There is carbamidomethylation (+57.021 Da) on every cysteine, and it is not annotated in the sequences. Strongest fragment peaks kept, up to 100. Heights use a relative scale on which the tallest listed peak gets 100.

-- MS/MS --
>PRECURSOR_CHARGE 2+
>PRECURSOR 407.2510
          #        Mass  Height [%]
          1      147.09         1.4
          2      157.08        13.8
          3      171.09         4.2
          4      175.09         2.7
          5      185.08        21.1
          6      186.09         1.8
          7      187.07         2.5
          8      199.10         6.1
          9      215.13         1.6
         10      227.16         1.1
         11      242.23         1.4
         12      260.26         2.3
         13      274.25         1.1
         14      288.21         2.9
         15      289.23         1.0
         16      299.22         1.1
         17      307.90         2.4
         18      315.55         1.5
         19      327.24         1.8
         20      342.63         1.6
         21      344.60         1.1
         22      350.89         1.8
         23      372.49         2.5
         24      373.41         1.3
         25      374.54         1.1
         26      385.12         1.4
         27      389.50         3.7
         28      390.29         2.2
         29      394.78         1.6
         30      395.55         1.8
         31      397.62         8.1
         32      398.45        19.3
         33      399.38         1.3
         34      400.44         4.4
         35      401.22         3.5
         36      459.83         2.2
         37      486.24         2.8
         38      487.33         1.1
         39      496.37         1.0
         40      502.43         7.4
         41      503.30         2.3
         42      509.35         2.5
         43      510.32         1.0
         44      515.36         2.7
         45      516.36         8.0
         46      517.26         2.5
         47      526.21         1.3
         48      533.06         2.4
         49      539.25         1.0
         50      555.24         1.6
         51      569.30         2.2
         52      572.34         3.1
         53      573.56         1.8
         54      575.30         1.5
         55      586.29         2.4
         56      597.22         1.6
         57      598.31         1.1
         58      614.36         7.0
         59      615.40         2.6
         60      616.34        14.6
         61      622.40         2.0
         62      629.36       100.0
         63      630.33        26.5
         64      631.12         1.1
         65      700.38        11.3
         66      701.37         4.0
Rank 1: LAGGNLLR
Probability: 99%
Also possible: -
Molecular formula: C35H64N12O10 | Monoisotopic mass: 812.4868 Da | Matched intensity: 60% | Bond coverage: 6 of 7 | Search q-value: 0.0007
Peak labels:
mz,ion
175.09,y1
288.21,y2
515.36,y4
572.34,y5
629.36,y6
700.38,y7
185.08,b2
509.35,b6-NH3
157.08,a2 or y1-H2O
398.45,parent-H2O^2+
510.32,b6-NH3 M+1
630.33,y6 M+1
701.37,y7 M+1

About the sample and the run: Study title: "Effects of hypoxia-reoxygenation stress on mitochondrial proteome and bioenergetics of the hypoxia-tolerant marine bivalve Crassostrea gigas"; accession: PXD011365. Species: Magallana gigas. Conditions of this sample: material: gill mitochondria; extract: phosphoprotein-enriched mitochondrial proteins. Proteolysis was carried out with trypsin. Low-resolution MS/MS; allow 0.5 m/z on fragment masses.